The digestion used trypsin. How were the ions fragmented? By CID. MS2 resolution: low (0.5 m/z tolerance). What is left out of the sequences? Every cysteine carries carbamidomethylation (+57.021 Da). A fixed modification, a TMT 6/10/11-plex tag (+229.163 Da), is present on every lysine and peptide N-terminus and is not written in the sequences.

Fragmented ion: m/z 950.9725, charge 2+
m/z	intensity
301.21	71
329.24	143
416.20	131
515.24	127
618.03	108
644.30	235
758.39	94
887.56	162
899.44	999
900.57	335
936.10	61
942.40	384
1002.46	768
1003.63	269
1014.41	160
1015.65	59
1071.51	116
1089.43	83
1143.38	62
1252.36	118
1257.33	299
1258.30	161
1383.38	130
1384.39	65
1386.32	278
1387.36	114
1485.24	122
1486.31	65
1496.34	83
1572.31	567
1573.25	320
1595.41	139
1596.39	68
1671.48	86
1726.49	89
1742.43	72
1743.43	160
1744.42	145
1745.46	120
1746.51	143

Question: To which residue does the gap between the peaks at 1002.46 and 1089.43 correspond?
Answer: The gap amounts to 86.97; the matching residue is serine (S) at residue mass 87.03.

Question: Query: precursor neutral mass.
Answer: From (m/z − 1.00728) × 2 we get 1899.930 Da.

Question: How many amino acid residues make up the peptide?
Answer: 14 amino acid residues.

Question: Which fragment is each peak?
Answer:
| m/z | ion |
|---|---|
| 899.44 | y7 |
| 1002.46 | b7 |
| 1572.31 | y13 |
| 900.57 | y7 M+1 |
| 1573.25 | y13 M+1 |
| 1257.33 | y10 |
| 1386.32 | y11 |
| 1003.63 | b7 M+1 |
| 644.30 | b4 |
| 887.56 | b6 |
| 1258.30 | y10 M+1 |
| 1014.41 | y8 |
| 329.24 | b1 |
| 416.20 | b2 |
| 1383.38 | b10 |
| 515.24 | b3 |
| 1252.36 | b9 |
| 1071.51 | b8-H2O |
| 1387.36 | y11 M+1 |
| 758.39 | b5 |
| 1726.49 | b13 |
| 1089.43 | b8 |
| 301.21 | a1 |
| 1384.39 | b10 M+1 |
| 1143.38 | y9 |

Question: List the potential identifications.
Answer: VSVENEDSYMLVMR (almost certain)

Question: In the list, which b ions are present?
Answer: b1, b2, b3, b4, b5, b6, b7, b8, b9, b10 and b13.

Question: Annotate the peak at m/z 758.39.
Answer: m/z 758.39 is assigned as b5, that is, the first 5 residues (VSVEN), charge 1+.

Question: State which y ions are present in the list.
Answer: y7, y8, y9, y10, y11 and y13.

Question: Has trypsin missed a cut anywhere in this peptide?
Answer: No.